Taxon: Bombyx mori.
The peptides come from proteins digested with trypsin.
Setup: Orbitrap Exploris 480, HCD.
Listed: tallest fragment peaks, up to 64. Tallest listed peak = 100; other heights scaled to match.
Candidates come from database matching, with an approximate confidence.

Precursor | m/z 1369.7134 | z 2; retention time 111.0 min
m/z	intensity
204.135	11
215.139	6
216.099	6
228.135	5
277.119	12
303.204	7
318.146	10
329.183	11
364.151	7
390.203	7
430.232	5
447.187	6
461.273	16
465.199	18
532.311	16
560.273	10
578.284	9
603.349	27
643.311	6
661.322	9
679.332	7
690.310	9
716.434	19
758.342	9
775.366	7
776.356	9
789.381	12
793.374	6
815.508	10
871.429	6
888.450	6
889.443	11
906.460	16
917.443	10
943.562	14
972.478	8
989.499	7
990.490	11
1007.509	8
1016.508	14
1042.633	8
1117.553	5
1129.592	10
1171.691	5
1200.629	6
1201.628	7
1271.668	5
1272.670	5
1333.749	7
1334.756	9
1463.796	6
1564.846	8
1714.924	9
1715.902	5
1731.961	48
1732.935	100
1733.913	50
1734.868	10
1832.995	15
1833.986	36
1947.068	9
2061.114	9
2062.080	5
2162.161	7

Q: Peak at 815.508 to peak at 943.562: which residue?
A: The match is glutamine (Q): gap 128.054, residue mass 128.059.

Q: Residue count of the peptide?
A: 26 residues in total.

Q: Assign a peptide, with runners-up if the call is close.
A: TSFELTNLTPATEYQVQVIAAGTVGK
ID confidence: almost certain, 99%

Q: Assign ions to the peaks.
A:
204.135 → y2
303.204 → y3
461.273 → y5
532.311 → y6
603.349 → y7
716.434 → y8
815.508 → y9
943.562 → y10
1042.633 → y11
1333.749 → y13
1832.995 → y18
465.199 → b4
578.284 → b5
679.332 → b6
793.374 → b7
906.460 → b8
1007.509 → b9
318.146 → b3-H2O
447.187 → b4-H2O
560.273 → b5-H2O
661.322 → b6-H2O
775.366 → b7-H2O
776.356 → b7-NH3
888.450 → b8-H2O
989.499 → b9-H2O
990.490 → b9-NH3
215.139 → internal LT
216.099 → internal TN
228.135 → internal NL
277.119 → internal FE
329.183 → internal LTN
364.151 → internal SFE
390.203 → internal FEL
430.232 → internal TNLT
690.310 → internal PATEYQ
1334.756 → y13+i

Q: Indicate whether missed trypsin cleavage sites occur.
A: No missed sites.